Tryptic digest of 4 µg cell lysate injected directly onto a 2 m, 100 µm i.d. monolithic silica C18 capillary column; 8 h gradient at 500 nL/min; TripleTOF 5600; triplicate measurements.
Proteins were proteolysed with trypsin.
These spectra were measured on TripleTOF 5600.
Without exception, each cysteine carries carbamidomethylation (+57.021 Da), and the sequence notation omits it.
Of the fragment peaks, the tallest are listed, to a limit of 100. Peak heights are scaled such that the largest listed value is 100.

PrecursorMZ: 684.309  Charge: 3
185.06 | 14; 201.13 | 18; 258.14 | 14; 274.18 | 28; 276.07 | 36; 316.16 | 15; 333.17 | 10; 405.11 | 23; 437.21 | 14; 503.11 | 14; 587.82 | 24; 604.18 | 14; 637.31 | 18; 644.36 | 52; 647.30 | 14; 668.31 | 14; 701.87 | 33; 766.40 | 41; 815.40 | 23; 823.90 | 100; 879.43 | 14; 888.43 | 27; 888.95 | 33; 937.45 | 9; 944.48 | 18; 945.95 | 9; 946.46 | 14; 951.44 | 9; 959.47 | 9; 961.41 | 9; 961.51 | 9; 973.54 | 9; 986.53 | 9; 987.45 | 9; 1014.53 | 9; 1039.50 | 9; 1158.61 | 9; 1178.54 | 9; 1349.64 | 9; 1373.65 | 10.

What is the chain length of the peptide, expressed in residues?
The peptide has 17 residues.

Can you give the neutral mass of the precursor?
Result 2049.905 Da; calc: (m/z − 1.00728) × 3.

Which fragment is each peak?
274.18: y2 +VR, 961.51: y8, 587.82: y10++ +GR, 644.36: y11++ +I, 701.87: y12++ +D, 766.40: y13++ +E, 823.90: y14++ +D, 888.43: y15++ +E, 945.95: y16++ +D, 276.07: b2 +CD, 405.11: b3 +E, 944.48: y8-NH3, 815.40: y14-NH3++, 879.43: y15-H2O++, 946.46: y16++ isotope

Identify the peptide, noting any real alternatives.
CDEDEDIGRPQVFSEVR (99%)

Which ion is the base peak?
Peak at m/z 823.90, assigned y14++: the last 14 residues (DEDIGRPQVFSEVR), charge 2+.